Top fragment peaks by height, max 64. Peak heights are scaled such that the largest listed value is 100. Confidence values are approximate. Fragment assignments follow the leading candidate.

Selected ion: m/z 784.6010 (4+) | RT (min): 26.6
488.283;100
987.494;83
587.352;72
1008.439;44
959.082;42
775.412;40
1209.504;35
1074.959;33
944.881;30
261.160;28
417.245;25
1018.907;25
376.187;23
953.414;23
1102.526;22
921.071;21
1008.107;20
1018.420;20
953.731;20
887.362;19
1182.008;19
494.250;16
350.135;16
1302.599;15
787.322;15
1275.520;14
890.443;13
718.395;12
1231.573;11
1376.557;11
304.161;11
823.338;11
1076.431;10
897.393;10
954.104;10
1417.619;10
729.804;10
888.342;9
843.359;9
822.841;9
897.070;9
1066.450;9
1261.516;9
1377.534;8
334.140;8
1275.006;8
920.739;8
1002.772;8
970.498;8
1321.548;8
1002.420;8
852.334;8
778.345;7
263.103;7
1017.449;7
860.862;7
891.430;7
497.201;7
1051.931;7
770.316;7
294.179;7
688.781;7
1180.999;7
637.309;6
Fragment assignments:
ion	m/z
y4+	488.283
y9+	987.494
y5+	587.352
b16-H2O++	1008.439
y24+++	959.082
y7+	775.412
b20++	1209.504
b17++	1074.959
b2+	261.160
y3+	417.245
b3+	376.187
y10+	1102.526
y23+++ isotope	921.071
y25+++	1008.107
y20++	1182.008
y9++	494.250
internal DAY	350.135
y12+	1302.599
y8+	890.443
y6+	718.395
y11+	1231.573
y2+	304.161
y13+	1417.619
y22+++	897.070
b17-NH3++	1066.450
internal FDA	334.140
b21++	1275.006
y23+++	920.739
internal FD	263.103
b16++	1017.449
internal FDAY	497.201
y5++	294.179
b19++	1180.999
Putative peptide: IFDAYYPDRYYNHDAEDPDGMVALER
Estimated confidence: 0.99
Mods: none | Chemical formula: C140H195N35O46S | Theoretical neutral mass: 3134.3716 Da | Explained intensity: 69% | Cleavages seen: 17 of 25 | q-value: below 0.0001 | Observed mass: 3134.375 Da

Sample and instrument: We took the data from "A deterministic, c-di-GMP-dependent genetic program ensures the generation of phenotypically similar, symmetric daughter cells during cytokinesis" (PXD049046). Species of origin: Myxococcus xanthus. Recorded for this sample: material: cells; treatment: biotin 100 µM and cephalexin 35 µg/ml; time: 4 h; medium: 1% CTT liquid medium; extract: streptavidin enrichment of biotinylated proteins, on-bead tryptic digest. Proteins were proteolysed with trypsin. Mass spectrometer: Orbitrap Exploris 480. Fragmentation method: HCD.